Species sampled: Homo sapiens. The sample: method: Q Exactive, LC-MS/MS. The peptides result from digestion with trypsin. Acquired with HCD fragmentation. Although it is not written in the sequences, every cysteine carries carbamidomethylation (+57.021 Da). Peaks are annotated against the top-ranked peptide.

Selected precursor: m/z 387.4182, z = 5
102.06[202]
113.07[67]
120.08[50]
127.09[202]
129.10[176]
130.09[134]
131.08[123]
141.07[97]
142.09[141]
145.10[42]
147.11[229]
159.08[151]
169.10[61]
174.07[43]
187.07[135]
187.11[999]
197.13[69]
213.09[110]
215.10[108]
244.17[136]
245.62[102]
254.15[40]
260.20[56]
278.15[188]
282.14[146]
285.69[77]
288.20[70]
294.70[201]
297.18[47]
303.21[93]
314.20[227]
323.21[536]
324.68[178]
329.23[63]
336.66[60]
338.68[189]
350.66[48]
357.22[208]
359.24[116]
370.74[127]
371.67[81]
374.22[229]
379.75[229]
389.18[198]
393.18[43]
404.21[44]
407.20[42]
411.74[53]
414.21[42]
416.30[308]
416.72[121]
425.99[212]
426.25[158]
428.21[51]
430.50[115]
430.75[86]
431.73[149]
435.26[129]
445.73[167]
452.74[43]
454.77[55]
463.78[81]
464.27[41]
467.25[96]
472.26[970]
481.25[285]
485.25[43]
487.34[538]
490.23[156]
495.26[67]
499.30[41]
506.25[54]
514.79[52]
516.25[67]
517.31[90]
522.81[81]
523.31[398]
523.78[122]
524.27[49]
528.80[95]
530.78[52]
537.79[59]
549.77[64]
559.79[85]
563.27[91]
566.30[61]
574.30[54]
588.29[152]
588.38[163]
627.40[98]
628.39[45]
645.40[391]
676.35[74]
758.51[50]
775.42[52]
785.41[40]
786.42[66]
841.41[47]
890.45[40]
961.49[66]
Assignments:
| m/z | ion |
|---|---|
| 147.11 | y(1) +K |
| 303.21 | y(2) +R |
| 416.30 | y(3) +L |
| 487.34 | y(4) +A |
| 244.17 | y(4)++ |
| 588.38 | y(5) +T |
| 294.70 | y(5)++ |
| 645.40 | y(6) +G |
| 323.21 | y(6)++ |
| 379.75 | y(7)++ +L |
| 215.10 | b(2) +DV |
| 389.18 | b(7)++ |
| 890.45 | b(8) +L |
| 445.73 | b(8)++ |
| 495.26 | b(9)++ +V |
| 588.29 | b(11)++ +GE |
| 129.10 | y(1)-H2O |
| 130.09 | y(1)-NH3 |
| 285.69 | y(5)-H2O++ |
| 627.40 | y(6)-H2O |
| 314.20 | y(6)-H2O++ |
| 370.74 | y(7)-H2O++ |
| 435.26 | y(8)-H2O++ |
| 463.78 | y(9)-H2O++ |
| 464.27 | y(9)-NH3++ |
| 187.11 | a(2) |
| 131.08 | int(GT-CO) |
| 141.07 | int(GT-H2O) |
| 159.08 | int(GT) |
| 187.07 | int(GE) |
| 254.15 | int(VGP) |
| 506.25 | int(PHRD) |
| 102.06 | Imm-E |
Ranking:
1. DVGPHRDLVGELGTALRK - confident
Mods: none
Mass error: +0.3 ppm
Explained intensity: 47%
Order not fixed by the main ion series: D1-V2, G3-D7, G10-E11